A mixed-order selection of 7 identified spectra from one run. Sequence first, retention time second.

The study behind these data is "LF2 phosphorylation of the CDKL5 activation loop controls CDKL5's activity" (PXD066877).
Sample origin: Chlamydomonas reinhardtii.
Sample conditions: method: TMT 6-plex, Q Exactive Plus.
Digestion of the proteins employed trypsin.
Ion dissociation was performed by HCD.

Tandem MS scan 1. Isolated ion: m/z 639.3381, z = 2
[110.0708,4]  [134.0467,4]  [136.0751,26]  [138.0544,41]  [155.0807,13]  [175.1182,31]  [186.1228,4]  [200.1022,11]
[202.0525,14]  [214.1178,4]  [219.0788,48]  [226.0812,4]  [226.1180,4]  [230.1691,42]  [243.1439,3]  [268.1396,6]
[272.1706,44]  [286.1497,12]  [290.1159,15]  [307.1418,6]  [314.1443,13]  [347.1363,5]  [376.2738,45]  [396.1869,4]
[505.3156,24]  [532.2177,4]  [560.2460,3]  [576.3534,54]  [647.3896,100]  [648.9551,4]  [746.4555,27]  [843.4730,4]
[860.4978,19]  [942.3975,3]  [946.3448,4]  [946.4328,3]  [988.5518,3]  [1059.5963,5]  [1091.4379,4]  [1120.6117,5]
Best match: AM(+15.99)AQNVAAEK(+229.16)
Match confidence: confident
Other candidates: n/a
What each peak is:
mz,ion
155.08,b2-CH4SO
186.12,int(NV-CO)
200.10,int(AQ)
214.12,int(NV)
219.08,b2
226.12,b3-CH4SO
230.17,intact tag
290.12,b3
314.14,int(AQN)
347.14,int(M(+15.99)AQ)
376.27,y1
505.32,y2
532.22,b5
576.35,y3
647.39,y4
746.46,y5
843.47,y6-NH3
860.50,y6
988.55,y7
1059.60,y8
RT: 118.2 min

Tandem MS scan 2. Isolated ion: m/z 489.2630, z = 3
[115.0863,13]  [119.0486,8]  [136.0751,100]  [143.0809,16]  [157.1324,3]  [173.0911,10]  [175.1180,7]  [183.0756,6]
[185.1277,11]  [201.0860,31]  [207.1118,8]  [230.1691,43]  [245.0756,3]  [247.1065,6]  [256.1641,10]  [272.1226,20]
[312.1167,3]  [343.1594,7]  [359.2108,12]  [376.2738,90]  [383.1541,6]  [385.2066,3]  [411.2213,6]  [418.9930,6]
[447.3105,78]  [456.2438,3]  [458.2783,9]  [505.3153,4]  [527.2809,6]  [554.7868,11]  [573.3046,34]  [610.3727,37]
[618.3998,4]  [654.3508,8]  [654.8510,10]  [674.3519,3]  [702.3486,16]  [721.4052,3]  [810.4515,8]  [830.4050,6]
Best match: AALAEAEAEYAK(+229.16)
Match confidence: confident
Other candidates: n/a
What each peak is:
mz,ion
115.09,a2
136.08,Y immonium
143.08,b2
157.13,int(AL-CO)
173.09,int(AE-CO)
183.08,int(AE-H2O)
185.13,int(AL)
201.09,int(AE)
230.17,intact tag
256.16,b3
272.12,int(AEA)
376.27,y1
385.21,int(ALAE)
447.31,y2
456.24,b5
527.28,b6
610.37,y3
721.41,y4-H2O
810.45,y5
RT: 220.5 min

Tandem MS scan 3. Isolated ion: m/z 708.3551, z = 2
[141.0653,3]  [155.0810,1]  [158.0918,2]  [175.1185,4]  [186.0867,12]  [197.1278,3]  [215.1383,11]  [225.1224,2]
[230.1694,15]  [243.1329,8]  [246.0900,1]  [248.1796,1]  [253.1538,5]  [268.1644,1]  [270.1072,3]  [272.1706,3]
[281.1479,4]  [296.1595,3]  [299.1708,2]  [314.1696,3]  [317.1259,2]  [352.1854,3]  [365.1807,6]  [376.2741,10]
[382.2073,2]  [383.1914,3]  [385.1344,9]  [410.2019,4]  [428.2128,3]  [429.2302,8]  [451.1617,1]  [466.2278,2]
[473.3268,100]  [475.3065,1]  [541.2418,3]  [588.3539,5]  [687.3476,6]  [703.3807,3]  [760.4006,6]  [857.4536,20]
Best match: ELANMPGDDPK(+229.16)
Match confidence: confident
Other candidates: n/a
What each peak is:
mz,ion
155.08,int(PG)
158.09,int(AN-CO)
186.09,int(AN)
215.14,a2
225.12,b2-H2O
230.17,intact tag
243.13,b2
246.09,int(NM)
270.11,int(PGD)
296.16,b3-H2O
299.17,int(LAN)
314.17,b3
317.13,int(ANM)
376.27,y1
385.13,int(PGDD)
410.20,b4-H2O
428.21,b4
429.23,y6 2+
473.33,y2
541.24,b5-H2O
588.35,y3
703.38,y4
760.40,y5
857.45,y6
RT: 189.5 min

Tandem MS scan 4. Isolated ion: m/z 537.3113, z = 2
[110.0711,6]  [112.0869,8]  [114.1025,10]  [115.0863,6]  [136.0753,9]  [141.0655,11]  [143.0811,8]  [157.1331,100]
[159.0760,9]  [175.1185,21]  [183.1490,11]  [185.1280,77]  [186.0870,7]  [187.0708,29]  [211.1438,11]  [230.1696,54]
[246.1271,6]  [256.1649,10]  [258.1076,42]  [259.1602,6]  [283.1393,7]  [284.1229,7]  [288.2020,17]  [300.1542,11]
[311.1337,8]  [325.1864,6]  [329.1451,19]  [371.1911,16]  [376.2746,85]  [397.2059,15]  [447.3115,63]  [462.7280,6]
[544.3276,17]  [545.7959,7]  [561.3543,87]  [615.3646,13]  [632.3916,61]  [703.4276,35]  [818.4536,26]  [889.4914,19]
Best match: ALADAANAK(+229.16)
Match confidence: confident
Other candidates: n/a
What each peak is:
mz,ion
115.09,int(AA-CO)
143.08,int(AA)
157.13,a2
159.08,int(AD-CO)
185.13,b2
186.09,int(AN)
187.07,int(AD)
230.17,intact tag
256.16,b3
258.11,int(ADA)
300.15,int(LAD)
329.15,int(ADAA)
371.19,b4
376.27,y1
447.31,y2
544.33,y3-NH3
561.35,y3
615.36,y4-NH3
632.39,y4
703.43,y5
818.45,y6
889.49,y7
RT: 137.2 min

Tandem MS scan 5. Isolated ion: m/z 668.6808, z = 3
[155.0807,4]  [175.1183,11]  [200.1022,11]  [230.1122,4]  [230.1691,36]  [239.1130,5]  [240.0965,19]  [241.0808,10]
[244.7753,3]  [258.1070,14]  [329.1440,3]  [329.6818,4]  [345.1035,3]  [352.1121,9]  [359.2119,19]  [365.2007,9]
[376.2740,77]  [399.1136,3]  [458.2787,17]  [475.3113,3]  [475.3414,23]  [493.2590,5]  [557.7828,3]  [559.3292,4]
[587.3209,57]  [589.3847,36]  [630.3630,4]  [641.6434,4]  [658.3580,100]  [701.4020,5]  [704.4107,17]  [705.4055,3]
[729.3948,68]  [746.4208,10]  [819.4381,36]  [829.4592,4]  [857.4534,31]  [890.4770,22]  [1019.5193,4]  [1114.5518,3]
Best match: (+229.16)-EVEAAQQEAN(+0.98)DNVK(+229.16)
Match confidence: confident
Other candidates: n/a
What each peak is:
mz,ion
200.10,int(AQ)
230.11,int(QE-CO)
230.17,intact tag
240.10,int(QE-H2O)
258.11,int(QE)
329.14,int(QEA)
345.10,int(N(+0.98)DN)
359.21,b1
376.27,y1
458.28,b2
475.34,y2
559.33,a3
587.32,b3
589.38,y3
630.36,a4
658.36,b4
701.40,a5
704.41,y4
729.39,b5
819.44,y5
829.46,a6
857.45,b6
890.48,y6
1019.52,y7
1114.55,b8
RT: 187.3 min

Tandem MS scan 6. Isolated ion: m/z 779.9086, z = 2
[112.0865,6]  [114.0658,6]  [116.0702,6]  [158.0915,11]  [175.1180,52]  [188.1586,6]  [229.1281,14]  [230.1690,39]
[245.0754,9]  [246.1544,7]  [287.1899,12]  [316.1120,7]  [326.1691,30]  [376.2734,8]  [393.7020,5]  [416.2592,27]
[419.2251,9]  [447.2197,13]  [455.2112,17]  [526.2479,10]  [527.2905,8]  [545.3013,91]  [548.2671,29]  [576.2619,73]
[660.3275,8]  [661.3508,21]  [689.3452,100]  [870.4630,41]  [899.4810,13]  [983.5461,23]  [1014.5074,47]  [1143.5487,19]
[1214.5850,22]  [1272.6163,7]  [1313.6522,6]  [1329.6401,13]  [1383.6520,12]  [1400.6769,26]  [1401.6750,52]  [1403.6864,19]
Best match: (+229.16)-GC(+57.02)ELPLDQ(+0.98)AVAR
Match confidence: confident
Other candidates: n/a
What each peak is:
mz,ion
112.09,R-NH3 immonium
158.09,y1-NH3
175.12,y1
229.13,y2-NH3
230.17,intact tag
245.08,int(DQ(+0.98))
246.15,y2
287.19,b1
316.11,int(DQ(+0.98)A)
326.17,int(PLD)
416.26,y4
419.23,a2
447.22,b2
455.21,int(PLDQ(+0.98))
526.25,int(PLDQ(+0.98)A)
545.30,y5
548.27,a3
576.26,b3
660.33,y6
661.35,a4
689.35,b4
870.46,y8
899.48,b6
983.55,y9
1014.51,b7
1143.55,b8
1214.59,b9
1272.62,y11
1313.65,b10
RT: 228.6 min

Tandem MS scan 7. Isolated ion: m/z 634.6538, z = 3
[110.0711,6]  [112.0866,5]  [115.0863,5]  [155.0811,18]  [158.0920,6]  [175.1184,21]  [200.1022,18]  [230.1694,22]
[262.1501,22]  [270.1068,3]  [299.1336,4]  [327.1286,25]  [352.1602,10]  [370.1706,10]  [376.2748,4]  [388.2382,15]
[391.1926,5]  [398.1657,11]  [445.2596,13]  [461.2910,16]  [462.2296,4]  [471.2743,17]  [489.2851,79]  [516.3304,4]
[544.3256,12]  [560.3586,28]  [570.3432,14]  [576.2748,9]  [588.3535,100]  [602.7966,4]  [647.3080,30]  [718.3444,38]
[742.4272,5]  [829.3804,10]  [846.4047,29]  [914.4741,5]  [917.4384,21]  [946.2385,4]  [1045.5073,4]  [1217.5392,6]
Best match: (+229.16)-ASTVPGN(+0.98)GAAQAANAESR
Match confidence: confident
Other candidates: n/a
What each peak is:
mz,ion
112.09,R-NH3 immonium
155.08,int(PG)
158.09,y1-NH3
175.12,y1
200.10,int(AQ)
230.17,intact tag
262.15,y2
270.11,int(PGN(+0.98))
327.13,int(PGN(+0.98)G)
388.24,b2
391.19,y3
398.17,int(PGN(+0.98)GA)
461.29,a3
462.23,y4
471.27,b3-H2O
489.29,b3
560.36,a4
570.34,b4-H2O
576.27,y5
588.35,b4
647.31,y6
718.34,y7
742.43,b6
829.38,y8-NH3
846.40,y8
914.47,b8
917.44,y9
1045.51,y11
1217.54,y13
RT: 171.3 min